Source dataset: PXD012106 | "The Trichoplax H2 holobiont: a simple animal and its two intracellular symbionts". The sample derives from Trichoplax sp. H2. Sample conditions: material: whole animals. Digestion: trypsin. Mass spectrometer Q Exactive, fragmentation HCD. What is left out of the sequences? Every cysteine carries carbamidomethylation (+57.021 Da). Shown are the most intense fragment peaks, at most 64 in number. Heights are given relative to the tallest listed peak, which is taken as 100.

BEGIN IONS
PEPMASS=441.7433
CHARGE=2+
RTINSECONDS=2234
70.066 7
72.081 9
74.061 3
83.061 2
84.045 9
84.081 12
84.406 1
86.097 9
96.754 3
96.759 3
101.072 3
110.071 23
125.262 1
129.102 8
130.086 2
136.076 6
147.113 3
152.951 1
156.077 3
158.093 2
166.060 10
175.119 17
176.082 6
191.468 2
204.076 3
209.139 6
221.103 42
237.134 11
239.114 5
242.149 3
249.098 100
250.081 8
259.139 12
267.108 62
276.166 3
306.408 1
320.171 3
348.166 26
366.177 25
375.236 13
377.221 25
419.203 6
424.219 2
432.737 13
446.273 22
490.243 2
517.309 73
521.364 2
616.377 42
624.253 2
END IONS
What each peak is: {"72.081": "imm. V", "74.061": "imm. T", "84.045": "imm. E-H2O", "110.071": "imm. H", "158.093": "y1-NH3", "175.119": "y1", "209.139": "internal HV-CO", "237.134": "internal HV", "239.114": "a2", "242.149": "internal VAA", "249.098": "b2-H2O", "259.139": "y2-NH3", "267.108": "b2", "276.166": "y2", "348.166": "b3-H2O", "366.177": "b3", "375.236": "y3", "377.221": "y7++", "419.203": "b4-H2O", "432.737": "parent-H2O++", "446.273": "y4", "490.243": "b5-H2O", "517.309": "y5", "616.377": "y6"}
Peptide call: EHVAAVTR - 99%
Mods: none
Formula: C37H63N13O12
Calculated monoisotopic mass: 881.4719 Da
Intensity explained: 78%
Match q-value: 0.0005
Residues whose order the peaks leave open: none